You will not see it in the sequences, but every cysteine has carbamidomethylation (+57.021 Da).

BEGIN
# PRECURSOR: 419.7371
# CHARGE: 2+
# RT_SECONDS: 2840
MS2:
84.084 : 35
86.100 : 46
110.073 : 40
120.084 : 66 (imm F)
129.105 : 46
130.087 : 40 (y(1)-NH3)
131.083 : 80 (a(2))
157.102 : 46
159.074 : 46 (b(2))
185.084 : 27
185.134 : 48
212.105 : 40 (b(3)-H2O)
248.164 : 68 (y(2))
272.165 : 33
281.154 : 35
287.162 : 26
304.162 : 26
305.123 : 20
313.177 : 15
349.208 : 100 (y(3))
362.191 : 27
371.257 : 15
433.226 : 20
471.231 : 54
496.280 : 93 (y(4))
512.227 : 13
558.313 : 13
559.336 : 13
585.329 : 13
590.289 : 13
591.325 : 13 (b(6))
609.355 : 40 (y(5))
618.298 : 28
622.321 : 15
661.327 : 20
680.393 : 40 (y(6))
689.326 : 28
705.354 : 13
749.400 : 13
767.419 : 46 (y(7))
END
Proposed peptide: ASALFTTK - very high
Mods: none | Formula: C38H63N9O12 | Theoretical neutral mass: 837.4596 Da | Intensity explained: 47% | Bond coverage: 6 of 7 | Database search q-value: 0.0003 | Taxon: Helicobacter pylori | Order not shown by the fragments: T7-K8

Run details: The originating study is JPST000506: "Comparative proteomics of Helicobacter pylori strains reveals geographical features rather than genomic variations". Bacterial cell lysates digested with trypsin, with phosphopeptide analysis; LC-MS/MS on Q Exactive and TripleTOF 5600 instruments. Conditions of this sample: organism: Helicobacter pylori. Proteins were subjected to digestion with trypsin.